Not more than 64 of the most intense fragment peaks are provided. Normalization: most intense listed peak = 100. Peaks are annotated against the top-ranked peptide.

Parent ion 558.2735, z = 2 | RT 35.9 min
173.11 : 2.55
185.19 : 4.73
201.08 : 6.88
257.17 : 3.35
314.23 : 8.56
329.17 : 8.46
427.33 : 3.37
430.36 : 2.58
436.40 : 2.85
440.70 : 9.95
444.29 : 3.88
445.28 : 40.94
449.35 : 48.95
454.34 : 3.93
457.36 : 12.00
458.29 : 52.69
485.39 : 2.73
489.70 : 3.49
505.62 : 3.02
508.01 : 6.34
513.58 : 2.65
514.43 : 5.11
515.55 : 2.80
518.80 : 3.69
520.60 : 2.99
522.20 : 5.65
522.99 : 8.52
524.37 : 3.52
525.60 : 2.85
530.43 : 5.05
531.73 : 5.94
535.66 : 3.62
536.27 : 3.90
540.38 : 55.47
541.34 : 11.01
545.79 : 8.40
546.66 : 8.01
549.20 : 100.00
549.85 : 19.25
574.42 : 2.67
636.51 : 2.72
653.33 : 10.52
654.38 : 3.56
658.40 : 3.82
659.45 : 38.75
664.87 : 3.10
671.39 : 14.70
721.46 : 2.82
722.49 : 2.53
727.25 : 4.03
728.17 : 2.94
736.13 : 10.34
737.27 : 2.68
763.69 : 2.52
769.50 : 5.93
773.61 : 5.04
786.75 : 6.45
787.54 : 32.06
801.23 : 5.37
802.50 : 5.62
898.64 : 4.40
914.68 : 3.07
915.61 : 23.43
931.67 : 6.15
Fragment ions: 173.11 a2; 185.19 y1; 201.08 b2; 314.23 y2; 329.17 b3; 427.33 y3-H2O; 445.28 y3; 449.35 y7-H2O 2+; 457.36 b4; 458.29 y7 2+; 522.99 y8 2+; 549.20 precursor-H2O 2+; 653.33 b6-H2O; 659.45 y5; 671.39 b6; 769.50 y6-H2O; 787.54 y6; 802.50 b7; 915.61 y7; 931.67 b8
First choice: AEQQTIMER[+10.0083] [near certain]
Modified residues: a heavy SILAC label on R9 | Chemical formula: C38[13C]6H76N10[15N]4O17S | Error: +0.7 ppm | Explained intensity: 63% | Cleavages seen: 7 of 8 | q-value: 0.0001 | Order taken from the database: T5-I6

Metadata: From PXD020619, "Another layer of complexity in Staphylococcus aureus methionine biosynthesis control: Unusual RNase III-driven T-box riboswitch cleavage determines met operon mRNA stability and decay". Biological source: Staphylococcus aureus subsp. aureus str. Newman. The digesting enzyme was trypsin. Fragmentation: CID. MS2 resolution: low (0.5 m/z tolerance).